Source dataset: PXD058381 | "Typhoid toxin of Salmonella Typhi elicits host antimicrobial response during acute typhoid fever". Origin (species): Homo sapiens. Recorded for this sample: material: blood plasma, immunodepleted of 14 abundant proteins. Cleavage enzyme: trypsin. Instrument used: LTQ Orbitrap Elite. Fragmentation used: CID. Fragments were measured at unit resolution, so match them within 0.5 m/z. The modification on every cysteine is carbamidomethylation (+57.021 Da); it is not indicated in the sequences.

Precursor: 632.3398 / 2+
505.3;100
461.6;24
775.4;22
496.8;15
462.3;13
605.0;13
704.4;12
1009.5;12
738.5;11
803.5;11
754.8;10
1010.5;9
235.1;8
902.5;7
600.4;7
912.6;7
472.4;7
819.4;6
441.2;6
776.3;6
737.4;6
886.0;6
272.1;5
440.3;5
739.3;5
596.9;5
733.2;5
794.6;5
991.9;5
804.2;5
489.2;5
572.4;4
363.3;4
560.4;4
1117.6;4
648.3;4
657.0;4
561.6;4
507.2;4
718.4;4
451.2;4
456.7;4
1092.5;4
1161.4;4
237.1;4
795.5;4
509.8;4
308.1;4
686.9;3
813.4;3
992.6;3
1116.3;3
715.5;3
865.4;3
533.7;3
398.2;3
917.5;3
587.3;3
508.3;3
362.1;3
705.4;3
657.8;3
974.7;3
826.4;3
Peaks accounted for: 704.4 (y6) | 775.4 (y7) | 912.6 (y8) | 1009.5 (y9) | 505.3 (y9^2) | 489.2 (b4) | 560.4 (b5) | 803.5 (b7) | 902.5 (b8) | 1117.6 (b10) | 572.4 (y5-18) | 992.6 (y9-17) | 237.1 (b2-18) | 705.4 (y6 M+1) | 776.3 (y7 M+1) | 1010.5 (y9 M+1)
Hits:
  [+27.9949]-LLPHANEVSQK (confidence 0.85)
PTMs: formylation on the N-terminus; Elemental formula: C55H90N16O18; Source protein: Apolipoprotein A-IV (APOA4, P06727); Position in protein: 113-123; Organism: Homo sapiens; Neutral mass: 1262.665 Da